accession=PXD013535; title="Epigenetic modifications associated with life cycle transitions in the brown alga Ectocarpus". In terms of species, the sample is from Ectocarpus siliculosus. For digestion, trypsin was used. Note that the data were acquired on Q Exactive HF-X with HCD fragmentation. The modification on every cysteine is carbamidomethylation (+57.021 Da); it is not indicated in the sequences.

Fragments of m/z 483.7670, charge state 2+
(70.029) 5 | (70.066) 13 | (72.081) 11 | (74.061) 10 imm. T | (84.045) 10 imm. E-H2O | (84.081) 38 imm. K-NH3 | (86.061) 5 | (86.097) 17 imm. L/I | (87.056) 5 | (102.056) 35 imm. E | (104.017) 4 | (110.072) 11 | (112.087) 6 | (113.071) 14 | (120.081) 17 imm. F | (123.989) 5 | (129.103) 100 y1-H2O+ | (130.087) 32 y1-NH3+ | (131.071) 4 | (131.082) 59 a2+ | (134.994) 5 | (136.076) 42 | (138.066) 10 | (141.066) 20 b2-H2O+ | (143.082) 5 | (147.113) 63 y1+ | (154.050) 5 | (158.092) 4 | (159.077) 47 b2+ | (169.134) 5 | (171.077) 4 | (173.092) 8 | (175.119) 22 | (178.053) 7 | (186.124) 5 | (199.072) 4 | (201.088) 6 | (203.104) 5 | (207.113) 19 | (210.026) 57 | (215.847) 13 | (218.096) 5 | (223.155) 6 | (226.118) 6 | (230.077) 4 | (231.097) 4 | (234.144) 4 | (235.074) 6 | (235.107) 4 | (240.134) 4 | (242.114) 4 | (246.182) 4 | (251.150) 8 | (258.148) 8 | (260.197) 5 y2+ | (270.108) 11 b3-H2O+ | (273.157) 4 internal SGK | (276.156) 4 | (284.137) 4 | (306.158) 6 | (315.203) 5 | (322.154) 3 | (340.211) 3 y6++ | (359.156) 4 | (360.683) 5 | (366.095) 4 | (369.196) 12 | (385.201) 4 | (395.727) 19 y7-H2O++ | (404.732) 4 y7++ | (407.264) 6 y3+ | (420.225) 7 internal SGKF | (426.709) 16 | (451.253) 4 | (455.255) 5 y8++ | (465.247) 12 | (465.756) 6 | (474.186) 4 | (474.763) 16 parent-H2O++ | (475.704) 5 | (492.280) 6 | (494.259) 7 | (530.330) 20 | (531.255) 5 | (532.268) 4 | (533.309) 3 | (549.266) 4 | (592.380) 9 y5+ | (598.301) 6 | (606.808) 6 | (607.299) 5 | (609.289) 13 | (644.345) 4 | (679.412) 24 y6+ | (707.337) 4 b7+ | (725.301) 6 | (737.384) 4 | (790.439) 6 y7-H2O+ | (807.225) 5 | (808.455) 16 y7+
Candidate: GTESGKFIK
Confidence: high
Runners-up: n/a
Elemental formula: C43H71N11O14; Error: +1.3 ppm; Explained intensity: 50%; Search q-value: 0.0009; Organism: Ectocarpus siliculosus; Precursor neutral mass: 965.519 Da; Order not fixed by the main ion series: G5-K6